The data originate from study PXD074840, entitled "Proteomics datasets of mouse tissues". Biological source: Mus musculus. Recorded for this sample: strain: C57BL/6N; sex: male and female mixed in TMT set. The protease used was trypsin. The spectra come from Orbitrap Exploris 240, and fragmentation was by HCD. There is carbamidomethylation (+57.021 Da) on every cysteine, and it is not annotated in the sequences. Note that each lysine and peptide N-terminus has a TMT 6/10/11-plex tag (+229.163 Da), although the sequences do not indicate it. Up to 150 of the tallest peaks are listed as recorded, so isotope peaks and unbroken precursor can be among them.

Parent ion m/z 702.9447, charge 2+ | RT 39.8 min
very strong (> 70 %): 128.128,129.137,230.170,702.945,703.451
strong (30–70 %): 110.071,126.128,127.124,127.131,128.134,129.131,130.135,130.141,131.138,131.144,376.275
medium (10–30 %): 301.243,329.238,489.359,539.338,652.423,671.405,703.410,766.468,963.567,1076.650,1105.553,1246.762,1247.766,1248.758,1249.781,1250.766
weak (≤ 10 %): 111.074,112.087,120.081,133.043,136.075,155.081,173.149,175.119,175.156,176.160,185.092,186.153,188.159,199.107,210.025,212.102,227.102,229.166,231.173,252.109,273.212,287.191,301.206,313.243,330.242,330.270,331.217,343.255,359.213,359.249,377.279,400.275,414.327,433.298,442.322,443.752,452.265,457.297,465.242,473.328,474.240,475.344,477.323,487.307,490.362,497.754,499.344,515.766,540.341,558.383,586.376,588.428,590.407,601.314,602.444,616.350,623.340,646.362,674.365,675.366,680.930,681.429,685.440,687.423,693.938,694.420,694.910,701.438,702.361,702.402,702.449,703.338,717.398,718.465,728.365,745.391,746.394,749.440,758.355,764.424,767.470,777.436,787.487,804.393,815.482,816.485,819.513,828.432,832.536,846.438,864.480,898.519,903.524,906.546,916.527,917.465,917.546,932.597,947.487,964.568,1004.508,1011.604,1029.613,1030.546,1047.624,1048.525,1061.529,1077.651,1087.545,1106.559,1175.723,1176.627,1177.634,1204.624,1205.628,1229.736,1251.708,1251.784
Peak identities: 376.28 y1, 489.36 y2, 590.41 y3, 718.47 y4, 819.51 y5, 906.55 y6, 963.57 y7, 1076.65 y8, 329.24 b1, 442.32 b2, 499.34 b3, 586.38 b4, 687.42 b5, 815.48 b6, 916.53 b7, 1029.61 b8, 359.25 y1-17, 898.52 b7-18, 1011.60 b8-18, 301.24 a1, 414.33 a2, 558.38 a4, 787.49 a6, 693.94 precursor-18^2+, 702.95 precursor^2+, 230.17 tag ion, 126.13 tag reporter, 127.12 tag reporter, 127.13 tag reporter, 128.13 tag reporter, 128.13 tag reporter, 129.13 tag reporter, 129.14 tag reporter, 130.14 tag reporter, 130.14 tag reporter, 131.14 tag reporter, 131.14 tag reporter, 231.17 tag ion isotope, 330.24 b1 isotope, 377.28 y1 isotope, 490.36 y2 isotope, 703.45 precursor^2+ isotope, 816.49 b6 isotope, 964.57 y7 isotope, 1077.65 y8 isotope
Candidate peptides:
1. VIGSTQTIK (prob. 99%)
Chemical formula: C57[13C]8H115N13[15N]2O18
Precursor mass error: -0.4 ppm
Matched intensity: 70%
Backbone bonds with an ion: 8 of 8
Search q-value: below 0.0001
Taxon: Mus musculus
Measured neutral mass: 1403.875 Da